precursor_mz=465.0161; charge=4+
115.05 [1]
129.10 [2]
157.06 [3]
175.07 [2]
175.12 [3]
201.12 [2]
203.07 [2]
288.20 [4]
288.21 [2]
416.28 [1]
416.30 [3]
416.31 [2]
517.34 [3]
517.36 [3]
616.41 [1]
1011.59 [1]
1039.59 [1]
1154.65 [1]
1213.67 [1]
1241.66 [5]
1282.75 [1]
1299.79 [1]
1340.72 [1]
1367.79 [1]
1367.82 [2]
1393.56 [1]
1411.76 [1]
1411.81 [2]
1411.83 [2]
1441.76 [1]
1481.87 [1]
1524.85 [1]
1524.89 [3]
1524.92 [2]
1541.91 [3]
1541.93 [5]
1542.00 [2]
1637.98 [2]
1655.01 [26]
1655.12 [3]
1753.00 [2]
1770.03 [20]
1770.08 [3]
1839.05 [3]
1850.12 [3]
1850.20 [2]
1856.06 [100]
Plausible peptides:
1. SDLLERLREEVTKLR (probable)
PTMs: none; Formula: C79H141N25O26; Calculated monoisotopic mass: 1856.0480 Da; Source protein: Low affinity immunoglobulin epsilon Fc receptor (FCER2, P06734); Location: 135-149; Organism: Homo sapiens; Neutral mass: 1856.035 Da
Annotation:
ion	m/z
y13	1655.01
y14	1770.03
b10	1241.66
y2	288.20
y12	1541.91
y1	175.12
y4	517.34
y12-NH3	1524.89
y3	416.30
y14-NH3	1753.00
b2	203.07
y13-NH3	1637.98
a2	175.07
y11-NH3	1411.81
b11	1340.72
a10	1213.67
b12	1441.76
y10	1299.79
y10-NH3	1282.75
y5	616.41

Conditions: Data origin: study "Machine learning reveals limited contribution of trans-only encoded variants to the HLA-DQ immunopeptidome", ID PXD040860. The sample comes from Homo sapiens. Sample conditions: run type: fraction series; strain: IHW09090; material: HLA-homozygous B lymphoblastoid cells; medium: RPMI with 15% fetal bovine serum and sodium pyruvate; extract: HLA-DQ-bound peptides (SPVL3 antibody affinity eluate); fraction: RP-HPLC fraction 25. The peptides were measured without protease digestion. What were the spectra measured on? TripleTOF 5600.